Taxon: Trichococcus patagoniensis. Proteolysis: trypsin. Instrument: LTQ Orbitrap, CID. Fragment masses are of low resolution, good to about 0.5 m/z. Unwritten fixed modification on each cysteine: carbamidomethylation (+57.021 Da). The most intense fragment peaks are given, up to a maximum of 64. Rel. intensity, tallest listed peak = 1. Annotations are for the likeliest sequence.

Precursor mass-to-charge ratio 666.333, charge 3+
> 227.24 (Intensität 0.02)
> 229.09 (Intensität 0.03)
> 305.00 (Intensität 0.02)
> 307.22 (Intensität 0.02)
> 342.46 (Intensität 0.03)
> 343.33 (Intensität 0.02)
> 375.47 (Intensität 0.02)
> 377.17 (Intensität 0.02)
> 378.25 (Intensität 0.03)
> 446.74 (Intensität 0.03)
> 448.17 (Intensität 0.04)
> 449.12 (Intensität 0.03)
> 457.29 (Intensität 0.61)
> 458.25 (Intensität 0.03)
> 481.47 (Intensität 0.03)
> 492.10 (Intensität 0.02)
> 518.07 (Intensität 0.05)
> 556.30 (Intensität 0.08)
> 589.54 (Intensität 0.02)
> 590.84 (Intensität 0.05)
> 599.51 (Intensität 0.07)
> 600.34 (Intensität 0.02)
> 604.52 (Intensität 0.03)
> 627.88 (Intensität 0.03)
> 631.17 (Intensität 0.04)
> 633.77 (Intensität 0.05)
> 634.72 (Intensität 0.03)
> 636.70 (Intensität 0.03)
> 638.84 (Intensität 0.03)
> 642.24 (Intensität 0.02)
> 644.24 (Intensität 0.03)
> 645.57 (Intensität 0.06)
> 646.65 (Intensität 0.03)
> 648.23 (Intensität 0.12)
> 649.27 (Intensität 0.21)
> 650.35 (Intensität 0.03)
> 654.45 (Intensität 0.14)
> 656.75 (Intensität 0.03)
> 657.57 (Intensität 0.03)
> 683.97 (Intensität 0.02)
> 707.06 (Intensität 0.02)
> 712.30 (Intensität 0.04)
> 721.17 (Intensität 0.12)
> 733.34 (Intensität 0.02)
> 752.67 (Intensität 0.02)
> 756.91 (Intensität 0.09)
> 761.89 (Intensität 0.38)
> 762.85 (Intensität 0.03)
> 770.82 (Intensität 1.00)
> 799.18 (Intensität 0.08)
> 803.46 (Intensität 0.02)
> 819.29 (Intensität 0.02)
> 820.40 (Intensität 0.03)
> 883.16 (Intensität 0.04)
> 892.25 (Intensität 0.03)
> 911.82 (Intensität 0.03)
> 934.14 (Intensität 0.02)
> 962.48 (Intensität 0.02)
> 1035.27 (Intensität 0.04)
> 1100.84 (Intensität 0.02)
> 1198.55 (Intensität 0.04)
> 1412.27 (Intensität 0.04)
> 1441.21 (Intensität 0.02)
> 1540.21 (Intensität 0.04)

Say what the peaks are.
457.29 (y(4)), 556.30 (y(5) +V), 962.48 (y(8) +YDQ), 604.52 (b(5)), 733.34 (b(6) +E), 820.40 (b(7) +S), 1198.55 (b(10) +NTY), 657.57 (b(11)²⁺ +D), 721.17 (b(12)²⁺ +Q), 770.82 (b(13)²⁺ +V), 911.82 (b(16)²⁺ +PQG), 803.46 (b(7)-NH3), 648.23 (b(11)-H2O²⁺), 649.27 (b(11)-NH3²⁺), 761.89 (b(13)-H2O²⁺), 458.25 (y(4) isotope)

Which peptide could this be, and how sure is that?
NVKVYESNTYDQVPQGR
Estimated confidence: 99%

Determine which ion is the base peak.
mz=770.82; ion=b(13)²⁺; description=the first 13 residues (NVKVYESNTYDQV), charge 2+